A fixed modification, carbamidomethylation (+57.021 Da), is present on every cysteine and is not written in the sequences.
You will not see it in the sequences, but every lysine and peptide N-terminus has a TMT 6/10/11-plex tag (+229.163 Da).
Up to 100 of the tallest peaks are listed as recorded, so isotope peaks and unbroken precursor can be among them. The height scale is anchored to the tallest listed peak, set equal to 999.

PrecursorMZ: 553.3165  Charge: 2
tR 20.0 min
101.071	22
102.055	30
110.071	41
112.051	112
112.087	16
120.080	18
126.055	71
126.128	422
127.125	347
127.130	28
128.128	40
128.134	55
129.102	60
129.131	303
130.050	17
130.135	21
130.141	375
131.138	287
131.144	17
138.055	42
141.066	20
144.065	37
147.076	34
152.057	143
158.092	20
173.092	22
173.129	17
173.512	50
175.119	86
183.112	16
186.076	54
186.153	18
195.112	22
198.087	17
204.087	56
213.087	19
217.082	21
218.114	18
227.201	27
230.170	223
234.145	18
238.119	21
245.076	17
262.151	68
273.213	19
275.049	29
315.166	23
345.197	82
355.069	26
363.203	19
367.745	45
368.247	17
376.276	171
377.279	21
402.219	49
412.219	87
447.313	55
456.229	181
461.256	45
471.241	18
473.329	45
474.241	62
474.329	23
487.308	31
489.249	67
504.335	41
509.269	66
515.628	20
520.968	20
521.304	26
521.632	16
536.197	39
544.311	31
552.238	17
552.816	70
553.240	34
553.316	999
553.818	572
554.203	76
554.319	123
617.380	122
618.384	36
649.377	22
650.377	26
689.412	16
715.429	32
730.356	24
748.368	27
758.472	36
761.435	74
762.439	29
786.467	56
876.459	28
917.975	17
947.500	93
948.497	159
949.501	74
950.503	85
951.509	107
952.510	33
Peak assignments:
* 376.276 = y1 +K
* 447.313 = y2 +A
* 504.335 = y3 +G
* 617.380 = y4 +P(ox)
* 761.435 = y6 +GS
* 345.197 = b1 +D
* 402.219 = b2 +G
* 489.249 = b3 +S
* 730.356 = b6 +P(ox)GA
* 487.308 = y3-17
* 471.241 = b3-18
* 461.256 = a3
* 544.311 = precursor-18^2+
* 553.316 = precursor^2+
* 230.170 = intact tag
* 126.128 = reporter
* 127.125 = reporter
* 127.130 = reporter
* 128.128 = reporter
* 128.134 = reporter
* 129.131 = reporter
* 130.135 = reporter
* 130.141 = reporter
* 131.138 = reporter
* 131.144 = reporter
* 377.279 = y1 isotope
* 553.818 = precursor^2+ isotope
* 554.319 = precursor^2+ 2nd isotope
* 618.384 = y4 isotope
* 762.439 = y6 isotope
Sequence: DGSP(ox)GAK
Probability correct: 90%
Modifications: oxidation on P4
Elemental formula: C41[13C]8H82N10[15N]2O16
Mass error: +0.3 ppm
Share of listed intensity explained: 61%
Backbone bonds with an ion: 6 of 6
Organism: Homo sapiens
Precursor neutral mass: 1104.618 Da
Stretches of unproven order: none

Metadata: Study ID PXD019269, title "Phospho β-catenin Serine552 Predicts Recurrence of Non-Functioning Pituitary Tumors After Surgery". The sample under study is from Homo sapiens. Recorded for this sample: material: pituitary tumour tissue; clinical group: non-functioning pituitary tumour; extract: TiO2 phosphopeptide enrichment; tmt channels: non-invasive/non-recurrent (126), invasive (127, 129), recurrent (130); fraction: bRPLC fraction 2. enzyme=trypsin. MS2 spectra: HCD, acquired on LTQ Orbitrap.